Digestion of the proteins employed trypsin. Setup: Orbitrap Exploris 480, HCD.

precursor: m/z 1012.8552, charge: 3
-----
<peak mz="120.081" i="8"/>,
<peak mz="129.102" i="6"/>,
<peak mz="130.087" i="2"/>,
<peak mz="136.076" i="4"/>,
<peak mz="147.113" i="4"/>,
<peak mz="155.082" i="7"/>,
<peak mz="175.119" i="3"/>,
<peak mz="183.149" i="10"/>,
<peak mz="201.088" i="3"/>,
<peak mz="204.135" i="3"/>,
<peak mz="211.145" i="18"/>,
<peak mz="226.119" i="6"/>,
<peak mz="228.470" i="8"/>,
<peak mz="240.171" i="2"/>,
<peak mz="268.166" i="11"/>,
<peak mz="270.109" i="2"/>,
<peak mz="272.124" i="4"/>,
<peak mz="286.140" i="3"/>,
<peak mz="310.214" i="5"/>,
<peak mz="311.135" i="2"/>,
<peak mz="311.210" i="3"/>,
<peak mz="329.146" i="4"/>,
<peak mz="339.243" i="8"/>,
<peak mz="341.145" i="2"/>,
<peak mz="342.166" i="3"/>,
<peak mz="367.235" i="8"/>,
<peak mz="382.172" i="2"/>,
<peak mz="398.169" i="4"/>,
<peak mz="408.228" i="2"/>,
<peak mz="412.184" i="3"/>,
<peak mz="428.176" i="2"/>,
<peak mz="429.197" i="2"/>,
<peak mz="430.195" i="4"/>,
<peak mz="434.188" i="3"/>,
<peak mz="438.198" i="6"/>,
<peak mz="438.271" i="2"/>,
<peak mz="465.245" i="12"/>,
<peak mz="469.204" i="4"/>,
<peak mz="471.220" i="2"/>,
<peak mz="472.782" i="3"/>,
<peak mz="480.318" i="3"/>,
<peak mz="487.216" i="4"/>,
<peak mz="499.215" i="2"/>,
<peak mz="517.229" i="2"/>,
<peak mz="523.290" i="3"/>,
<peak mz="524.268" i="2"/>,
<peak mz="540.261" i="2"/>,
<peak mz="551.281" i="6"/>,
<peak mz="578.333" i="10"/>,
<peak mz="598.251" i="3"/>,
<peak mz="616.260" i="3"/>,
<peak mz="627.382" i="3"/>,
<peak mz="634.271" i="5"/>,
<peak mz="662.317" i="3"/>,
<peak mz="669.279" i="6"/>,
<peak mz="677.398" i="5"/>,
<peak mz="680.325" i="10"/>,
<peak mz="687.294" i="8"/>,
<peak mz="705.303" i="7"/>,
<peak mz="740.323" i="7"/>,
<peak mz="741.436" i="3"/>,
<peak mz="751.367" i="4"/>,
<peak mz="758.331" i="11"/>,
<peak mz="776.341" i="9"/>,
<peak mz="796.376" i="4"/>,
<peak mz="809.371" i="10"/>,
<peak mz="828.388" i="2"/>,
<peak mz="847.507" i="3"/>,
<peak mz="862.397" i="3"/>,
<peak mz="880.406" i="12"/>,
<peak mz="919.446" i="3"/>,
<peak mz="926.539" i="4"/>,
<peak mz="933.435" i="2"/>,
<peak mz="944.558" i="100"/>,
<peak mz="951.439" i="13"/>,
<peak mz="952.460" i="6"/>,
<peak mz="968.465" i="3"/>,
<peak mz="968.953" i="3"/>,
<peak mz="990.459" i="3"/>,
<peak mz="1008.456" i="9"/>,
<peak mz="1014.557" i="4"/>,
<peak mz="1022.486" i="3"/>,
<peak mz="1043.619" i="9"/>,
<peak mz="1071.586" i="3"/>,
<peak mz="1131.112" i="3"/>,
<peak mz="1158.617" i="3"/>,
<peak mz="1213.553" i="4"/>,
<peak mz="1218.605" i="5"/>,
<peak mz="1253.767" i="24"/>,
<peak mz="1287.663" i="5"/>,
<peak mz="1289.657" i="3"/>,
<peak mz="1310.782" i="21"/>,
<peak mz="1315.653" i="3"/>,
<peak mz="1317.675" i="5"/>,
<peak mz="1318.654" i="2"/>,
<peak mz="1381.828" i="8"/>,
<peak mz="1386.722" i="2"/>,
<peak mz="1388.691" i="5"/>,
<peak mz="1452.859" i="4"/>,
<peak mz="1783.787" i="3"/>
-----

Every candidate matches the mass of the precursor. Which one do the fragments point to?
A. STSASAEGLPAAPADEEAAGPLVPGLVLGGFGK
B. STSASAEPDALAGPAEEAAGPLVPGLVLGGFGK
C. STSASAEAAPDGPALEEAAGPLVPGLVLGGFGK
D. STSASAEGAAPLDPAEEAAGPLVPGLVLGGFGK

Option C: STSASAEAAPDGPALEEAAGPLVPGLVLGGFGK.

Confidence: 99%
Identified fragments: y_10 = 944.56; y_13 = 1253.77; y_14 = 1310.78; internal-PL = 211.15; y_5 = 465.25; internal-GPL = 268.17; b_9-H2O = 758.33; y_6 = 578.33; internal-PL-CO = 183.15; y_11 = 1043.62; b_9 = 776.34; y_15 = 1381.83; b_8-H2O = 687.29; internal-GPLV = 367.24; Imm-F = 120.08; b_8 = 705.30; internal-GP = 155.08; internal-PDGPAL = 551.28; internal-PDGPA = 438.20; y_1-H2O = 129.10; internal-GPA = 226.12; internal-PLV = 310.21; b_7 = 634.27; y_7 = 677.40; b_4-H2O = 329.15; y_1 = 147.11; b_14 = 1213.55; y_16 = 1452.86; b_6-H2O = 487.22; internal-AEA = 272.12; y_10 2+ = 472.78; y_9 = 847.51; internal-PGLVL = 480.32; y_24 2+ = 1131.11; internal-AE = 201.09; b_7-H2O = 616.26; y_13 2+ = 627.38; y_2 = 204.14; b_5 = 434.19; b_20 = 1783.79; y_4 = 408.23; internal-APDG = 341.15; internal-PDG = 270.11; y_1-NH3 = 130.09